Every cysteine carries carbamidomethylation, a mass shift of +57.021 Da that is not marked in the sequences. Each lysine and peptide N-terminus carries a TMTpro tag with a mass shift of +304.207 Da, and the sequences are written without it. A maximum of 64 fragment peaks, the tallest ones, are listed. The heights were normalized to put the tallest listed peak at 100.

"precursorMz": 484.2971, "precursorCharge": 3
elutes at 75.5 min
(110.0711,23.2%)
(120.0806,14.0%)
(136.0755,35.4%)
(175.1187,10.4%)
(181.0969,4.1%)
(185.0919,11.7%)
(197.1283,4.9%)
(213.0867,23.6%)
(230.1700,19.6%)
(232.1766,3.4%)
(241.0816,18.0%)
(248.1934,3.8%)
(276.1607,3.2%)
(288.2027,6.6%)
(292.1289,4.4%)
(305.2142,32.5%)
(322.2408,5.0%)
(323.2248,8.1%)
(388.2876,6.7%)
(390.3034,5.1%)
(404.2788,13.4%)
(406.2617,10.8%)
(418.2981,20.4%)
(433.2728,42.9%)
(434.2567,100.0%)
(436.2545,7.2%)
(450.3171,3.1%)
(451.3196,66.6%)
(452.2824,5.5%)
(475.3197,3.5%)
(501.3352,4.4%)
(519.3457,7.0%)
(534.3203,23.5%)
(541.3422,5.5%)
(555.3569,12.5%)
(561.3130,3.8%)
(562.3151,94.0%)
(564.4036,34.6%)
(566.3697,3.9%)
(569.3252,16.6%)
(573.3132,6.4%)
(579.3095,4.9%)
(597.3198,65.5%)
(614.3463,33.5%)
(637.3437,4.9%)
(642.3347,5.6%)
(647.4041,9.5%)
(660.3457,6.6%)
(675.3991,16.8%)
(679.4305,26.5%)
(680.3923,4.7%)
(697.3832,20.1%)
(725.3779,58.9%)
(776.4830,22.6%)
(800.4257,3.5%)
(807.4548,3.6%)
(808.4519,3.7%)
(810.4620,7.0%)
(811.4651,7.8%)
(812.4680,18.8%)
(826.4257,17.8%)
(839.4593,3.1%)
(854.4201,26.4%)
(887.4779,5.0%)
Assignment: QELPDLK (99%)
PTMs: only the fixed ones
Chemical formula: C53[13C]14H113N11[15N]4O19
Monoisotopic mass: 1449.8688 Da
Share of listed intensity explained: 34%
Bond coverage: 6 of 6
Fragment annotation: 451.32: y1, 564.40: y2, 679.43: y3, 776.48: y4, 433.27: b1, 562.32: b2, 675.40: b3, 887.48: b5, 534.32: a2, 647.40: a3, 305.21: intact tag

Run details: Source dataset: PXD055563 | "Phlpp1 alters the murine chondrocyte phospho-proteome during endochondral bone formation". The biological material was derived from Mus musculus. Sample details: material: chondrocytes; extract: total protein (unenriched); fraction: 01. The protease used was trypsin. Note that the instrument was Orbitrap Fusion Lumos.